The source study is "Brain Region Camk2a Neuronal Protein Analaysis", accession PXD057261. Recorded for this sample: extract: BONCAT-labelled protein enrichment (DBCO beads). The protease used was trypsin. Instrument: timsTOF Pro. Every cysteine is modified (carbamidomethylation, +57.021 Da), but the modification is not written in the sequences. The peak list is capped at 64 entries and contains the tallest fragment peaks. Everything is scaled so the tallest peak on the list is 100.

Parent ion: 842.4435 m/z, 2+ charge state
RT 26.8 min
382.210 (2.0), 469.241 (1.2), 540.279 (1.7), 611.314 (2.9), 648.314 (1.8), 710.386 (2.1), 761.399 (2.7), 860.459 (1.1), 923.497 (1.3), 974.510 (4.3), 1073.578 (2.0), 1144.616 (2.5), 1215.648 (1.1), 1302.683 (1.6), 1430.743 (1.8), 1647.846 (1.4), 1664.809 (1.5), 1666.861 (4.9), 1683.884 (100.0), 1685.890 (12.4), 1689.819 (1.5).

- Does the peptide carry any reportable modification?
  Negative.

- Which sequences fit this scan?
  #1 PGVQSAAVNVICELAR: 99%

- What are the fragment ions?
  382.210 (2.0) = b4, 469.241 (1.2) = b5, 540.279 (1.7) = b6, 611.314 (2.9) = b7, 648.314 (1.8) = y5, 710.386 (2.1) = b8, 761.399 (2.7) = y6, 860.459 (1.1) = y7, 923.497 (1.3) = b10, 974.510 (4.3) = y8, 1073.578 (2.0) = y9, 1144.616 (2.5) = y10, 1215.648 (1.1) = y11, 1302.683 (1.6) = y12, 1430.743 (1.8) = y13, 1647.846 (1.4) = ?, 1664.809 (1.5) = ?, 1666.861 (4.9) = ?, 1683.884 (100.0) = precursor, 1685.890 (12.4) = ?, 1689.819 (1.5) = ?.